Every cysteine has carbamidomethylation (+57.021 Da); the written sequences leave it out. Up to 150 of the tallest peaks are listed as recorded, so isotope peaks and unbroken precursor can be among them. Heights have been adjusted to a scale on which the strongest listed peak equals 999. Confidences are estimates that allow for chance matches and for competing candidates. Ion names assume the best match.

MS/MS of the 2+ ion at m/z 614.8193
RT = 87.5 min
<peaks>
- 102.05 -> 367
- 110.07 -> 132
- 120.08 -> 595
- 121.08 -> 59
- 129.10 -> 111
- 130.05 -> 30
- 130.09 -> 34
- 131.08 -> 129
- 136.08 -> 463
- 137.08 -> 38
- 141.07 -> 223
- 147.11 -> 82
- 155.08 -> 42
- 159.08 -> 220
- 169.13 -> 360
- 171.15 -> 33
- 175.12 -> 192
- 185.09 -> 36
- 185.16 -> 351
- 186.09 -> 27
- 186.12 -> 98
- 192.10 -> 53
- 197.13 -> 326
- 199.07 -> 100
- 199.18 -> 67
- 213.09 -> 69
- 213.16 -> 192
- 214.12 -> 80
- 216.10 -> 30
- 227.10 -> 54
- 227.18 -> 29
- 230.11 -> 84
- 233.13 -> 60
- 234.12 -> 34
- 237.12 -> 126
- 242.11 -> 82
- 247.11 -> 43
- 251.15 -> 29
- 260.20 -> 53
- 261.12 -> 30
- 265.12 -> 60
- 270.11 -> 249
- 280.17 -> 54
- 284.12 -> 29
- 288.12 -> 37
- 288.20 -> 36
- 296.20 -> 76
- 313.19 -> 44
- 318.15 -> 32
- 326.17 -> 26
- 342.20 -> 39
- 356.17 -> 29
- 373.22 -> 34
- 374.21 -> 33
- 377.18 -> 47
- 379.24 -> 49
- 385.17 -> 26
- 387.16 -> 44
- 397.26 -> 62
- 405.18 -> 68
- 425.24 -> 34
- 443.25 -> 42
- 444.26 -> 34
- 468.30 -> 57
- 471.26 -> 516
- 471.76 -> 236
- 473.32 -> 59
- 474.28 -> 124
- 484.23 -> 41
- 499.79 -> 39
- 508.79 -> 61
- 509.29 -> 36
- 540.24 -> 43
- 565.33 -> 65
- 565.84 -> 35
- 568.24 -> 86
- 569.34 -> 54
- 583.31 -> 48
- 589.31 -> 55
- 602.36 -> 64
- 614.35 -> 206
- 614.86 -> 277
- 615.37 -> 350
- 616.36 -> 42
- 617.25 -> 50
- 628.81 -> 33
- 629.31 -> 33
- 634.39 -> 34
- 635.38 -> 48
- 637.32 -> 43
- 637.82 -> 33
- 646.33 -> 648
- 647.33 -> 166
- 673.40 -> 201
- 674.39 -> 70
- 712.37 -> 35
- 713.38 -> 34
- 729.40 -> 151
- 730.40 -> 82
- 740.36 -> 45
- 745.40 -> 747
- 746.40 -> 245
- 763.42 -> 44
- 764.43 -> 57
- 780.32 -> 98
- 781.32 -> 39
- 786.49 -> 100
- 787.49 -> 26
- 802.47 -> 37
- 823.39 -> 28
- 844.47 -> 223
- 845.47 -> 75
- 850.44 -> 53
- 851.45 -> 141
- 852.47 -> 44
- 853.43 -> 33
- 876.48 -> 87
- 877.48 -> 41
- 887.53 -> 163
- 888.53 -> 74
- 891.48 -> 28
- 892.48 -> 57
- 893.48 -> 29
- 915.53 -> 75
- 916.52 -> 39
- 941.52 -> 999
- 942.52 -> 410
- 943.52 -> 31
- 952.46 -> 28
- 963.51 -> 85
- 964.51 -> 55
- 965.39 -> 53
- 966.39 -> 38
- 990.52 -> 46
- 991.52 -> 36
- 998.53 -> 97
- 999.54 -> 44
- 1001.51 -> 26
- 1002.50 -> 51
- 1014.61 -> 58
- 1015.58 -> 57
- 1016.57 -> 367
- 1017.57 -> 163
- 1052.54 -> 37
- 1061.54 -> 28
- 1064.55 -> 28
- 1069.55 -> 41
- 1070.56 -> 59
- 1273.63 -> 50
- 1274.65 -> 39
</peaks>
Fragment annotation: 175.12 (y1), 288.20 (y2), 474.28 (y3), 589.31 (y4), 646.33 (y5), 745.40 (y6), 844.47 (y7), 941.52 (y8), 471.26 (y8++), 1070.56 (y9), 159.08 (b2), 288.12 (b3), 385.17 (b4), 583.31 (b6), 629.31 (y5-NH3), 141.07 (b2-H2O), 270.11 (b3-H2O), 131.08 (a2), 296.20 (internal PVV), 326.17 (internal EPV), 425.24 (internal EPVV), 102.05 (imm. E), 471.76 (y8++ 13C), 647.33 (y5 13C), 746.40 (y6 13C), 845.47 (y7 13C), 942.52 (y8 13C), 943.52 (y8 13C2)
Likeliest peptide: ASEPVVGDWIR
Confidence: almost certain, 99%
Formula: C55H85N15O17
Theoretical neutral mass: 1227.6248 Da
Mass error: -0.6 ppm
Bonds covered: 9 of 10
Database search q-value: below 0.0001
Apparently also in the isolation window: YPGSYPDANFNFAHLK (3+, m/z 614.29): 147.11 (y1), 260.20 (y2), 261.12 (b2), 318.15 (b3), 397.26 (y3), 405.18 (b4), 568.24 (b5), 729.40 (y6), 780.32 (b7), 876.48 (y7), 1061.54 (y9), 1273.63 (y11)

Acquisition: The protease used was trypsin. Precursors were fragmented using HCD; instrument: Orbitrap Exploris 480.